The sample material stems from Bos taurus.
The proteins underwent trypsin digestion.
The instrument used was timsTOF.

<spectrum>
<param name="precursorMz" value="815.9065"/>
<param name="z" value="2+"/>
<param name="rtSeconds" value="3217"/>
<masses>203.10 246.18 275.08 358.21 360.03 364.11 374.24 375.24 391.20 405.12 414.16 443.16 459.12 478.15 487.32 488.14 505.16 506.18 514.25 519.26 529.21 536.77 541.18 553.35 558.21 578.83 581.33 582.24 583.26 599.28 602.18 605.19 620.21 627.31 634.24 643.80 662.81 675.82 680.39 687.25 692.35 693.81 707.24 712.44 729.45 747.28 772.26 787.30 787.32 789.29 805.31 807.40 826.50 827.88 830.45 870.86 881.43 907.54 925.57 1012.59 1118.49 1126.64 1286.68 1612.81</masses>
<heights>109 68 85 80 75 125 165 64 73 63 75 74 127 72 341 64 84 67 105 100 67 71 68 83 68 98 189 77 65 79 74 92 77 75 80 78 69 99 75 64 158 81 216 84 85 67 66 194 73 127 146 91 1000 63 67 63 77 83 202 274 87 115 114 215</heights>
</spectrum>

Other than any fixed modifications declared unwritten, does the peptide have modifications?
Yes. Modification(s): carbamidomethylation on C4.

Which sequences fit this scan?
TENC[Carbamidomethyl]NSVPELIQVK
Posterior probability: 99%

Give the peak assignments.
- y7, 826.50
- y4, 487.32
- y9, 1012.59
- y8, 925.57
- b7-H2O, 787.30
- int(PELIQ), 581.33
- y3, 374.24
- y12-NH3^2, 692.35
- b7, 805.31
- y10, 1126.64
- y11, 1286.68
- a2, 203.10
- precursor-NH3^2, 807.40
- int(NC[Carbamidomethyl]), 275.08
- y6, 729.45
- b4, 505.16
- b5-NH3, 602.18
- y2, 246.18
- b4-NH3, 488.14

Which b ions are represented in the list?
b4 and b7.

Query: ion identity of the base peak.
m/z 826.50 is labelled y7, which refers to the last 7 residues (PELIQVK), charge 1+.

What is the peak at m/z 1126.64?
The peak at m/z 1126.64 comes from y10, that is, the last 10 residues (NSVPELIQVK), charge 1+.

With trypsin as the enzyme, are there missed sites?
None.